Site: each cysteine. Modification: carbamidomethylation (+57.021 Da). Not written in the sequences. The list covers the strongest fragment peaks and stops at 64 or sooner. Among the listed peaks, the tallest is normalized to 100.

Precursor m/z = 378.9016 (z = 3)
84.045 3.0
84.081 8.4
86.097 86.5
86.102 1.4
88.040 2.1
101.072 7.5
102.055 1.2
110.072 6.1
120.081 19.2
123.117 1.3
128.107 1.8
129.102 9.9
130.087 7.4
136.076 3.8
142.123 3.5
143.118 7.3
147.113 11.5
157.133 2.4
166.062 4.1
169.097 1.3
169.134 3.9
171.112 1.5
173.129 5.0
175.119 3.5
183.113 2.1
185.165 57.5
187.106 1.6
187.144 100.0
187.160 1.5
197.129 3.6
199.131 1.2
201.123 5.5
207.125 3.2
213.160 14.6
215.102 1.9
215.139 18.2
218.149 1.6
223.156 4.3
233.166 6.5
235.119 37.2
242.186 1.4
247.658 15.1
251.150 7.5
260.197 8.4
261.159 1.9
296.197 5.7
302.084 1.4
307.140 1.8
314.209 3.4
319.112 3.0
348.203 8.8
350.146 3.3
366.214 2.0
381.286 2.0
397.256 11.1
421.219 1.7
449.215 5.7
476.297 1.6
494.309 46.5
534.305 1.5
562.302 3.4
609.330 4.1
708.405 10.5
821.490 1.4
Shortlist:
1) LVTIVDPHIK (near certain, 99%)
PTMs: none | Elemental formula: C53H91N13O14 | Monoisotopic mass: 1133.6808 Da | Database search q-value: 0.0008 | Organism: Caenorhabditis elegans
Peak annotations: 147.113 (y1), 260.197 (y2), 397.256 (y3), 199.131 (y3^2), 494.309 (y4), 247.658 (y4^2), 609.330 (y5), 708.405 (y6), 821.490 (y7), 213.160 (b2), 314.209 (b3), 129.102 (y1-18), 130.087 (y1-17), 242.186 (y2-18), 476.297 (y4-18), 296.197 (b3-18), 185.165 (a2), 173.129 (int VT-28), 183.113 (int VT-18), 187.106 (int VD-28), 187.144 (int TI-28), 197.129 (int TI-18), 201.123 (int VT), 207.125 (int PH-28), 215.102 (int VD), 215.139 (int TI), 223.156 (int HI-28), 235.119 (int PH), 251.150 (int HI), 348.203 (int PHI), 350.146 (int DPH), 449.215 (int VDPH), 84.081 (imm(K-17)), 86.097 (imm(L/I)), 88.040 (imm(D)), 110.072 (imm(H))

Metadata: Species in the dataset: Caenorhabditis elegans and Homo sapiens. The protease here was trypsin. For these measurements the instrument was Q Exactive HF and fragmentation was done by HCD.